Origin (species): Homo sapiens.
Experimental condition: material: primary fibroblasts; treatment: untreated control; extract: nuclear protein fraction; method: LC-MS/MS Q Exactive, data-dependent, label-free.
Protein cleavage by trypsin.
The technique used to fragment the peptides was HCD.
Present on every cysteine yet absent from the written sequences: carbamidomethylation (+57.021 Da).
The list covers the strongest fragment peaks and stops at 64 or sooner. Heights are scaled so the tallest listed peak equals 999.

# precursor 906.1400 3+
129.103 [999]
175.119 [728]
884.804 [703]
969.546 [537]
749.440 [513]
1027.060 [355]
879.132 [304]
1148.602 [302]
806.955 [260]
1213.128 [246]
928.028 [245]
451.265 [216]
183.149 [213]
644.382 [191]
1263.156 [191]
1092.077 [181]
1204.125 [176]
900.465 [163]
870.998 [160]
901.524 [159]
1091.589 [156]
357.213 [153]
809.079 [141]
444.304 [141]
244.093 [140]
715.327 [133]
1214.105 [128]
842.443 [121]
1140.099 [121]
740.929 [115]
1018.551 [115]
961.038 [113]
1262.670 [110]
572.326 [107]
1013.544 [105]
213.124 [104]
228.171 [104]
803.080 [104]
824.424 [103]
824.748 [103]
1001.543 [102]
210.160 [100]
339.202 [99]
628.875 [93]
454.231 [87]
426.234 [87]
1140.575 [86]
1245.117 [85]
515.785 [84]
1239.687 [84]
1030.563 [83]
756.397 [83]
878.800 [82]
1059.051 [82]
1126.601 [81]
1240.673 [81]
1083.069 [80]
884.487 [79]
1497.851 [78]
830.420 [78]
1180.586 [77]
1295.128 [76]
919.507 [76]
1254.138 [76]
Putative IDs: {"KVENEDM[Oxidation]NKDQILLEKEAELRR": "99%"}
Mods: oxidation on M7
Explained intensity: 61%
Protein: Septin-2 (SEPTIN2, Q15019)
Residues: 310-331
Organism: Homo sapiens
Measured neutral mass: 2715.398 Da
Residues the ladder does not order: K1-V2, N4-E5, Q11-I12, K16-E17, A18-E19, L20-R21
Labelled peaks:
129.103 [999] ?
175.119 [728] y1
884.804 [703] precursor-CH4SO+++
969.546 [537] y16-CH4SO++
749.440 [513] y12++
1027.060 [355] y17-CH4SO++
879.132 [304] ?
1148.602 [302] y19-CH4SO++
806.955 [260] y13++
1213.128 [246] ?
928.028 [245] y15++
451.265 [216] y7++
183.149 [213] ?
644.382 [191] y5
1263.156 [191] ?
1092.077 [181] ?
1204.125 [176] ?
900.465 [163] precursor-NH3+++
870.998 [160] y14++
901.524 [159] y7
1091.589 [156] ?
357.213 [153] b3
809.079 [141] ?
444.304 [141] y3
244.093 [140] int. EN
715.327 [133] b6
1214.105 [128] ?
842.443 [121] ?
1140.099 [121] ?
740.929 [115] y12-NH3++
1018.551 [115] ?
961.038 [113] ?
1262.670 [110] ?
572.326 [107] y9++
1013.544 [105] y8-NH3
213.124 [104] ?
228.171 [104] b2
803.080 [104] ?
824.424 [103] ?
824.748 [103] ?
1001.543 [102] y16++
210.160 [100] b2-H2O
339.202 [99] b3-H2O
628.875 [93] y10++
454.231 [87] b4-NH3
426.234 [87] ?
1140.575 [86] ?
1245.117 [85] y20++
515.785 [84] y8++
1239.687 [84] y10-NH3
1030.563 [83] y8
756.397 [83] y6-NH3
878.800 [82] ?
1059.051 [82] y17++
1126.601 [81] ?
1240.673 [81] ?
1083.069 [80] ?
884.487 [79] y7-NH3
1497.851 [78] y12
830.420 [78] y20+++
1180.586 [77] y19++
1295.128 [76] ?
919.507 [76] y15-NH3++
1254.138 [76] ?